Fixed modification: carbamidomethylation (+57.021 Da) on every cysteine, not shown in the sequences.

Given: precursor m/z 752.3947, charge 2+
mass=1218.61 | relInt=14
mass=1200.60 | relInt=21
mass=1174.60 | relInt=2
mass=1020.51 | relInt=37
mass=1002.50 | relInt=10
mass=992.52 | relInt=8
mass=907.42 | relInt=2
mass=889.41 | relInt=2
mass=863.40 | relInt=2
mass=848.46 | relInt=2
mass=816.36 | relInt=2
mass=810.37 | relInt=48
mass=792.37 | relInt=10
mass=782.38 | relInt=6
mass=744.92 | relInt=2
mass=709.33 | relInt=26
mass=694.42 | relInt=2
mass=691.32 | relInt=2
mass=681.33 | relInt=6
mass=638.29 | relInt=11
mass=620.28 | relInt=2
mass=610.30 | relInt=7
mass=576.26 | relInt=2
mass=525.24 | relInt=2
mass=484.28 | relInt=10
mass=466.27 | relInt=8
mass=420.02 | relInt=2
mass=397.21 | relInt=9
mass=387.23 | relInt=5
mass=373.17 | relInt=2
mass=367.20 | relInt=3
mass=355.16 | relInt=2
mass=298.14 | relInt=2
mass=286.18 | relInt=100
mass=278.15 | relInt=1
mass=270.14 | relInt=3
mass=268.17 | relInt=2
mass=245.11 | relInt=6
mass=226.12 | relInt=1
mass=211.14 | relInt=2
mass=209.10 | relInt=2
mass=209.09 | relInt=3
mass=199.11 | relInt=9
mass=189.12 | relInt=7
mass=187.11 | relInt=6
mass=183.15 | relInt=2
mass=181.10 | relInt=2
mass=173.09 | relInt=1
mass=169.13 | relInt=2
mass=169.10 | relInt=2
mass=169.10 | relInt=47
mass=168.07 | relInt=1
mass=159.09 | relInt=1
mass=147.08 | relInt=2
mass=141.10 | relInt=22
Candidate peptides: {"GDLSQHATPLPTPAV": 0.99}
PTMs: none
Precursor mass error: +1.3 ppm
Intensity explained: 89%
Bond coverage: 9 of 14
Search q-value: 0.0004
Source protein: Target of Myb1 membrane trafficking protein (Tom1, O88746)
Neutral mass: 1502.775 Da
Order taken from the database: G1-S4, Q5-H6, A14-V15
Identified fragments: 189.12 [y(2) +AV], 286.18 [y(3) +P], 387.23 [y(4) +T], 484.28 [y(5) +P], 694.42 [y(7) +PL], 373.17 [b(4)], 638.29 [b(6) +QH], 709.33 [b(7) +A], 810.37 [b(8) +T], 907.42 [b(9) +P], 1020.51 [b(10) +L], 1218.61 [b(12) +PT], 268.17 [y(3)-H2O], 466.27 [y(5)-H2O], 620.28 [b(6)-H2O], 691.32 [b(7)-H2O], 792.37 [b(8)-H2O], 889.41 [b(9)-H2O], 1002.50 [b(10)-H2O], 1200.60 [b(12)-H2O], 610.30 [a(6)], 681.33 [a(7)], 782.38 [a(8)], 992.52 [a(10)], 141.10 [int(PA-CO)], 169.10 [int(PA)], 173.09 [int(AT)], 181.10 [int(TP-H2O)], 183.15 [int(PL-CO)], 199.11 [int(TP)], 209.10 [int(HA)], 211.14 [int(PL)], 270.14 [int(ATP)], 367.20 [int(PTPA)]

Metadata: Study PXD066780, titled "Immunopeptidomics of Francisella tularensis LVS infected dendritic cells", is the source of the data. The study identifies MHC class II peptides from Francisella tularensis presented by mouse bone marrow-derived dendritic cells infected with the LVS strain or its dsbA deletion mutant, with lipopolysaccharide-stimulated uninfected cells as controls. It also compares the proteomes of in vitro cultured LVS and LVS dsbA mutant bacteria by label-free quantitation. The workflow contained no protease digestion step. The data come from Q Exactive.